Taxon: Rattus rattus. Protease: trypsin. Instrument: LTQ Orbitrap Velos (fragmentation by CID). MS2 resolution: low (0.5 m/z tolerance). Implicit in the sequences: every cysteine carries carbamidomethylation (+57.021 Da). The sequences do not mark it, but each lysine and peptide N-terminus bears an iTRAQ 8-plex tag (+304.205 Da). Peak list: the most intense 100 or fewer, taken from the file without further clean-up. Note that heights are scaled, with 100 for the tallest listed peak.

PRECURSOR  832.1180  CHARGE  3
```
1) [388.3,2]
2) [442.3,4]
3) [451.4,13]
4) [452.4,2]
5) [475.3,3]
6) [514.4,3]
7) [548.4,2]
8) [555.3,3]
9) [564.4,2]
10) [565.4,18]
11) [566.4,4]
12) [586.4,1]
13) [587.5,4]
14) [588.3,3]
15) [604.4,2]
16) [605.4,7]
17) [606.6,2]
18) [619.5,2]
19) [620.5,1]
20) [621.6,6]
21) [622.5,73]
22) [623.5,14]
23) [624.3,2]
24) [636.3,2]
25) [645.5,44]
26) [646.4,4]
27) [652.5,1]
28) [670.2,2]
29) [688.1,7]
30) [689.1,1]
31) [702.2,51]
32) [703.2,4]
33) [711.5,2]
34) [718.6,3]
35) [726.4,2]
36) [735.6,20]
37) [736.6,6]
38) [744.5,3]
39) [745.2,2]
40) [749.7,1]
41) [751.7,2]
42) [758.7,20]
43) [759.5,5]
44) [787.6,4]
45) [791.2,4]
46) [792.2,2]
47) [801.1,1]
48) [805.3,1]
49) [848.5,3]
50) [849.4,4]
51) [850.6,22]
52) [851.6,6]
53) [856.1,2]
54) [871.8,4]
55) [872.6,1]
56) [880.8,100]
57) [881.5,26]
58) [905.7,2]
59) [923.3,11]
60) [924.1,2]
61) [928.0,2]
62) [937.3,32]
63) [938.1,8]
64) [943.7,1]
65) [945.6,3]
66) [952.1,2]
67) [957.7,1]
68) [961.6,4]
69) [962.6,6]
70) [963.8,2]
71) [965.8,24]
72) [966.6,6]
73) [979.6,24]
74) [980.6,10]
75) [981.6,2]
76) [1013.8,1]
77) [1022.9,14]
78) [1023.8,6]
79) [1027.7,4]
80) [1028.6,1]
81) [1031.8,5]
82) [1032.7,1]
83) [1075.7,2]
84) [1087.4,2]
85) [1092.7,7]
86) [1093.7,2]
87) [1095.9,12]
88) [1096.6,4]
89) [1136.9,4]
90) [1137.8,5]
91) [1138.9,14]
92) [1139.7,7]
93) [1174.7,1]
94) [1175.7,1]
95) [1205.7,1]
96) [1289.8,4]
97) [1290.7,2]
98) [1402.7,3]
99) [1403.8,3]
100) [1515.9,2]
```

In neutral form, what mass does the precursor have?
It is 2493.332 Da, since (m/z − 1.00728) × 3 gives that value.

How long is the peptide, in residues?
It has 16 residues.

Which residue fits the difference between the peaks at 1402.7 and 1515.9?
That is a gap of 113.2, so it matches leucine or isoleucine (L/I) (residue mass 113.1).

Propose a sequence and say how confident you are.
HLM[+15.9949]LPDFDLLEDIGNK
Probability correct: 0.98

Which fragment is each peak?
b12++: 880.8
y3+: 622.5
b9++: 702.2
b8++: 645.5
b13++: 937.3
y6+: 979.6
b14++: 965.8
y5+: 850.6
b10++: 758.7
y4+: 735.6
y2+: 565.4
b15++: 1022.9
y3+ iso1: 623.5
y1+: 451.4
y6+ iso1: 980.6
y3-NH3+: 605.4
y7+: 1092.7
y4+ iso1: 736.6
y6-NH3+: 962.6
y5+ iso1: 851.6
b6+: 1027.7
b1+: 442.3
b8+: 1289.8
y2+ iso1: 566.4
b6++: 514.4
b9+: 1402.7
b9+ iso1: 1403.8
y4-NH3+: 718.6
y7+ iso1: 1093.7
y3-H2O+: 604.4
y7-NH3+: 1075.7
y3-NH3+ iso1: 606.6
b10+: 1515.9
y6-NH3+ iso1: 963.8
b8+ iso1: 1290.7
y1+ iso1: 452.4
b6+ iso1: 1028.6

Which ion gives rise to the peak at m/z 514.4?
m/z 514.4 is labelled b6++, which refers to the first 6 residues (HLMLPD), charge 2+.

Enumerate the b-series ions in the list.
b1, b6, b8, b9, b10, b12, b13, b14 and b15.

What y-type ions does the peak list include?
y1, y2, y3, y4, y5, y6 and y7.